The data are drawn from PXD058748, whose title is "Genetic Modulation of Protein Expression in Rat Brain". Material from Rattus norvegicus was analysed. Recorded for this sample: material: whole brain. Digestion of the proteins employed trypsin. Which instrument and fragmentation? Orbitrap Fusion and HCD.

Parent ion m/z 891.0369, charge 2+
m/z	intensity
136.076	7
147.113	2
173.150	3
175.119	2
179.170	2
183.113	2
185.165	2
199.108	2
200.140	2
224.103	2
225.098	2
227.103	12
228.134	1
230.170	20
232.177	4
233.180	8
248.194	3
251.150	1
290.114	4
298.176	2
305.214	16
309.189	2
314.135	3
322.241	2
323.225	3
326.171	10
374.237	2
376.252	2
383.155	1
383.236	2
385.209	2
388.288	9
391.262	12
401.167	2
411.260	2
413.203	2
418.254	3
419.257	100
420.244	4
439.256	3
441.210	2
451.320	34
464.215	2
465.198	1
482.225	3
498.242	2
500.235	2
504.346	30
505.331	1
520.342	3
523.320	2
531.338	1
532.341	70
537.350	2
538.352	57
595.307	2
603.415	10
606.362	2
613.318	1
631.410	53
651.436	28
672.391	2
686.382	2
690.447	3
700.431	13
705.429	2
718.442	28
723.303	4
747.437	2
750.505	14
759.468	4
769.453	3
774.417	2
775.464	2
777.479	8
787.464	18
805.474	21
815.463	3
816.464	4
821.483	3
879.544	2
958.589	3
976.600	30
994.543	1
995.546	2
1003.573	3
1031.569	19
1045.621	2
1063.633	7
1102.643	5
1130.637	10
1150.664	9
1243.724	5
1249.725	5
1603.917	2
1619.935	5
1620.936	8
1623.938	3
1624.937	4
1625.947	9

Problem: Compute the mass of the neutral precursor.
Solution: Computed: 1780.059 Da. Method: (m/z − 1.00728) × 2.

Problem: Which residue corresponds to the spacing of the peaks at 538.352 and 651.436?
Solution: The match is leucine or isoleucine (L/I): gap 113.084, residue mass 113.084.

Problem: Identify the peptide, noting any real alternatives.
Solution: [+304.2071]-NIVSSPEVISK[+304.2071], 99%

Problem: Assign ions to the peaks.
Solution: b1 at 419.26; b2 at 532.34; y2 at 538.35; b3 at 631.41; y1 at 451.32; a2 at 504.35; y6 at 976.60; y3 at 651.44; b4 at 718.44; b5 at 805.47; b7 at 1031.57; b5-H2O at 787.46; tag ion at 305.21; y4 at 750.51; b4-H2O at 700.43; internal PE at 227.10; a1 at 391.26; b8 at 1130.64; internal PEV at 326.17; a3 at 603.42; y8 at 1150.66; a5 at 777.48; y7 at 1063.63; a8 at 1102.64; b9 at 1243.72; y9 at 1249.73; internal SPE at 314.14; a7 at 1003.57; y2-H2O at 520.34; internal PEVI at 439.26; y6-H2O at 958.59; a4 at 690.45; y5 at 879.54; internal SPEV at 413.20; y7-H2O at 1045.62; internal PE-CO at 199.11; internal SSPE at 401.17

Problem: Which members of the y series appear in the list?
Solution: y1, y2, y3, y4, y5, y6, y7, y8 and y9.

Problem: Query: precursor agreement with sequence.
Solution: The calculated value is m/z 891.0368, and the resulting error is +0.1 ppm.

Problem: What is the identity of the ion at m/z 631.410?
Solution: m/z 631.410 corresponds to b3, i.e. the first 3 residues (NIV), charge 1+.

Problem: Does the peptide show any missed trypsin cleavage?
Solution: No, none.